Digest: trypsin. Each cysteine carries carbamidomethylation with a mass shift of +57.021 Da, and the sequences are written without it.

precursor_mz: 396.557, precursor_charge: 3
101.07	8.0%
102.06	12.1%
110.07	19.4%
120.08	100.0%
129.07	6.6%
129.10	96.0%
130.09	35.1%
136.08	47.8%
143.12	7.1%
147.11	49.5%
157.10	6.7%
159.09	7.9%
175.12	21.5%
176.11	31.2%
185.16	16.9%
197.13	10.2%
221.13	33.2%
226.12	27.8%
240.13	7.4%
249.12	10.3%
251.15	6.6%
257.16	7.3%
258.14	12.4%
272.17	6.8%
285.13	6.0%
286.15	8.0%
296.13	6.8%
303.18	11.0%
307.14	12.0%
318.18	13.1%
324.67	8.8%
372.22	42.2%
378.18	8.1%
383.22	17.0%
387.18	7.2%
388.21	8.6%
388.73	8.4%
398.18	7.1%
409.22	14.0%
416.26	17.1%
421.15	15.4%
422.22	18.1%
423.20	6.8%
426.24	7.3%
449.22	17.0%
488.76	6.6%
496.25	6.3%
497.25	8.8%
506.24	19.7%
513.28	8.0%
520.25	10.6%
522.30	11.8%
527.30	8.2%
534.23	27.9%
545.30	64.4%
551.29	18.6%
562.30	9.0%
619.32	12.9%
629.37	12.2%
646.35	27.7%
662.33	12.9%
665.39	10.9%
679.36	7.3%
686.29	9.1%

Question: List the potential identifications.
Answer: {"KQQQLLAACK": "confident, 99%"}

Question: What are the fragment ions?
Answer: 147.11 y1 | 307.14 y2 | 378.18 y3 | 449.22 y4 | 562.30 y5 | 257.16 b2 | 513.28 b4 | 129.10 y1-H2O | 130.09 y1-NH3 | 240.13 b2-NH3 | 120.08 b2-H2O²⁺ | 496.25 b4-NH3 | 101.07 imm. Q

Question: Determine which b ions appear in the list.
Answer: b2 and b4.

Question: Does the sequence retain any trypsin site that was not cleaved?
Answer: The enzyme failed to cut after K1, giving a count of 1.

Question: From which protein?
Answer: Arf-GAP with GTPase, ANK repeat and PH domain-containing protein 2 (Agap2, Q3UHD9), residues 565 to 574.

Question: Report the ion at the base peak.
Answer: m/z: 120.08 | Ion: b2-H2O²⁺ | Description: the first 2 residues (KQ), charge 2+ after loss of water